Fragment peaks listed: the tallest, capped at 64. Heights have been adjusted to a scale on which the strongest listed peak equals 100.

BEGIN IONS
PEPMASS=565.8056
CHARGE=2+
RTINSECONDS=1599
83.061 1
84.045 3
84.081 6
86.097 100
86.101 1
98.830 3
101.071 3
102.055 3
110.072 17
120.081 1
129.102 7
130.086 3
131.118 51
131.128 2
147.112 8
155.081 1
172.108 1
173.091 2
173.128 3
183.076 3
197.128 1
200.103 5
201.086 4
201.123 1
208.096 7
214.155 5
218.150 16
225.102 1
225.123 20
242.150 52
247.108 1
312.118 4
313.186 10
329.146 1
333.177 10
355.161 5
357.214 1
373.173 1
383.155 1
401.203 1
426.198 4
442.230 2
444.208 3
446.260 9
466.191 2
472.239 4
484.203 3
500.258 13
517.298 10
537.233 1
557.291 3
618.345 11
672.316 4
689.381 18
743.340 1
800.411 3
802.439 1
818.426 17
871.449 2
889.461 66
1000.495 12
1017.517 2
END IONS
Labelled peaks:
y1 +K 147.11
y2 +A 218.15
y3 +D 333.18
y4 +L 446.26
y5 +A 517.30
y6 +T 618.35
y7 +A 689.38
y8 +E 818.43
y9 +A 889.46
y10 +Q 1017.52
b2 +LQ 242.15
b3 +A 313.19
b4 +E 442.23
y1-H2O 129.10
y1-NH3 130.09
y2-NH3 201.12
y8-H2O 800.41
y8-NH3++ 401.20
y9-H2O 871.45
y10-NH3 1000.50
y10-H2O++ 500.26
b2-NH3 225.12
a2 214.16
precursor-NH3++ 557.29
internal AT-H2O 155.08
internal QA-CO 172.11
internal AT 173.09
internal AE-H2O 183.08
internal QA 200.10
internal AE 201.09
internal QAE 329.15
internal ATAL 357.21
internal AEAT 373.17
E-H2O immonium 84.05
K-NH3 immonium 84.08
L/I immonium 86.10
Q immonium 101.07
E immonium 102.06
Possible sequences:
#1 LQAEATALDAK - very strong, 99%
Precursor mass error: -1.1 ppm; Backbone bonds with an ion: 10 of 10; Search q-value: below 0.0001; Source protein: Serine--tRNA ligase (serS, A1B4S2); Observed mass: 1129.597 Da

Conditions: Sample organism: Paracoccus denitrificans SD1. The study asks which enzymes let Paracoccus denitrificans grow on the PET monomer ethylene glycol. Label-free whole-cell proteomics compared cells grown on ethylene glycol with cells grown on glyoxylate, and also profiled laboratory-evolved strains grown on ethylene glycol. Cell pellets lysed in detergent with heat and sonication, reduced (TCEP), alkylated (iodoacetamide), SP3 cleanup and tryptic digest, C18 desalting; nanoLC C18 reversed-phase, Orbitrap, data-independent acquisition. Conditions of this sample: material: cells. Peptides were produced with trypsin as the protease. Acquisition: HCD on Orbitrap Exploris 480.